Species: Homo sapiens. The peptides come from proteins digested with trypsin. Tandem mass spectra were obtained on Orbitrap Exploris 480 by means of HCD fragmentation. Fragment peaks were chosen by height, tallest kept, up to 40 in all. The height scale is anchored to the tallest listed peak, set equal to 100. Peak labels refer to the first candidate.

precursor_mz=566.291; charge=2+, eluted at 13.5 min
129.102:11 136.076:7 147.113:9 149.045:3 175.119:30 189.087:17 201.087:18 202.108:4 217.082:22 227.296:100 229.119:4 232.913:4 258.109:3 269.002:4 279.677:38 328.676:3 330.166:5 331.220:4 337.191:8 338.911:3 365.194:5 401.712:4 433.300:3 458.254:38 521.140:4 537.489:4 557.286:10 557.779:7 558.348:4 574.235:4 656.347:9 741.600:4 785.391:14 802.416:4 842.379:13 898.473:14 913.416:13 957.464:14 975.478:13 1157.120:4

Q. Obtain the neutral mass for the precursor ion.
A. 1130.567 Da, from (m/z − 1.00728) × 2.

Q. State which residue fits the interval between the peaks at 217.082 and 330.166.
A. The gap amounts to 113.084; the matching residue is leucine or isoleucine (L/I) at residue mass 113.084.

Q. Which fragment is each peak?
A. 175.12 y1; 331.22 y2; 558.35 y4; 279.68 y4²⁺; 337.19 y5²⁺; 802.42 y6; 401.71 y6²⁺; 458.25 y7²⁺; 217.08 b2; 330.17 b3; 574.24 b5; 957.46 b8; 656.35 y5-NH3; 328.68 y5-NH3²⁺; 785.39 y6-NH3; 898.47 y7-NH3; 189.09 a2; 557.29 parent-H2O²⁺; 557.78 parent-NH3²⁺

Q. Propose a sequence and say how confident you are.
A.
* SELEDNIRR [very strong]